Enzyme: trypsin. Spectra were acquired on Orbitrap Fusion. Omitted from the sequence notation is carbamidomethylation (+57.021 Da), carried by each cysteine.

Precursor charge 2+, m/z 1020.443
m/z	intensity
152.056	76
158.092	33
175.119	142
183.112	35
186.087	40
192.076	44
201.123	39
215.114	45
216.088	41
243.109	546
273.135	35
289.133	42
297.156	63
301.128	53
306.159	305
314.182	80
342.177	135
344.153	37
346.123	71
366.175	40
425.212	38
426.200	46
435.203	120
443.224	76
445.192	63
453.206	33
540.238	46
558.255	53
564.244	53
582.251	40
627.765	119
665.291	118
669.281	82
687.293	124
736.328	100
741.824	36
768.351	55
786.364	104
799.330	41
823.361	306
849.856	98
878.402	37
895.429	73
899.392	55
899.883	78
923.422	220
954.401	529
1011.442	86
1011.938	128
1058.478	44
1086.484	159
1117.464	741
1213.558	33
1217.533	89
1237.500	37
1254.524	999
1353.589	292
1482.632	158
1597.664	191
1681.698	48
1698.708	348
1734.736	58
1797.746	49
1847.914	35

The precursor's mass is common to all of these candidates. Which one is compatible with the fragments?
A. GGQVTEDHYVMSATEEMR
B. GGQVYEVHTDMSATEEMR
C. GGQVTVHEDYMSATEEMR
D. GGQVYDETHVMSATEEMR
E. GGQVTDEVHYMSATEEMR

Pick E, GGQVTDEVHYMSATEEMR.

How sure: almost certain
Labelled peaks: 158.092 y_1-NH3 | 175.119 y_1 | 183.112 internal-VT-H2O | 186.087 internal-GQ | 201.123 internal-VT | 215.114 a_3 | 243.109 b_3 | 273.135 internal-HY-CO | 289.133 y_2-NH3 | 301.128 internal-HY | 306.159 y_2 | 314.182 a_4 | 342.177 b_4 | 346.123 internal-TDE | 366.175 internal-EVH | 425.212 b_5-H2O | 426.200 b_5-NH3 | 435.203 y_3 | 443.224 b_5 | 445.192 internal-VTDE | 453.206 b_9-H2O++ | 540.238 b_6-H2O | 558.255 b_6 | 564.244 y_4 | 627.765 y_10++ | 665.291 y_5 | 669.281 b_7-H2O | 687.293 b_7 | 736.328 y_6 | 741.824 y_12++ | 768.351 b_8-H2O | 786.364 b_8 | 799.330 y_13++ | 823.361 y_7 | 849.856 y_14++ | 895.429 a_9 | 899.392 y_15++ | 923.422 b_9 | 954.401 y_8 | 1011.442 p-H2O++ | 1011.938 p-NH3++ | 1086.484 b_10 | 1117.464 y_9 | 1217.533 b_11 | 1237.500 y_10-NH3 | 1254.524 y_10 | 1353.589 y_11 | 1482.632 y_12 | 1597.664 y_13 | 1698.708 y_14 | 1734.736 b_16